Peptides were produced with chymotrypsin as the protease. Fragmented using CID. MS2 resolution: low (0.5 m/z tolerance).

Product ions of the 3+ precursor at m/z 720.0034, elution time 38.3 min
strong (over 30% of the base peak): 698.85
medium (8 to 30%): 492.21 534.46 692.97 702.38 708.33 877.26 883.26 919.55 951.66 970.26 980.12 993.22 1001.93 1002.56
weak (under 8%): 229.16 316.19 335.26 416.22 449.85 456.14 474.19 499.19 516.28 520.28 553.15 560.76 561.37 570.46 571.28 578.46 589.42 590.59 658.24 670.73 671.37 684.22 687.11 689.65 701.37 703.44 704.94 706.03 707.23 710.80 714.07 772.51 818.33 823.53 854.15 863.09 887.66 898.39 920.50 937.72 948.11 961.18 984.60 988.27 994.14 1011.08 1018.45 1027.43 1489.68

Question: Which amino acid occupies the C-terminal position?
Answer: Histidine, i.e. H.

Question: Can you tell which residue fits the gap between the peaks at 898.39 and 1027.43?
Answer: The step is 129.04; glutamate (E) has residue mass 129.04 and matches it.

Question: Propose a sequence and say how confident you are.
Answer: M[+15.9949]NGDRIDSLLENDRQQTH, very high, 99%

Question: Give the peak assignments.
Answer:
mz,ion
335.26,y5++
416.22,b4-H2O
449.85,y7++
818.33,b7
823.53,b14++
863.09,y14++
877.26,a8
887.66,b15++
898.39,y7
951.66,b16++
993.22,b17-H2O++
1001.93,b17++
1018.45,b9
1027.43,y8
1489.68,b13

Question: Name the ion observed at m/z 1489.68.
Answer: What appears at m/z 1489.68 is b13, namely the first 13 residues (MNGDRIDSLLEND), charge 1+.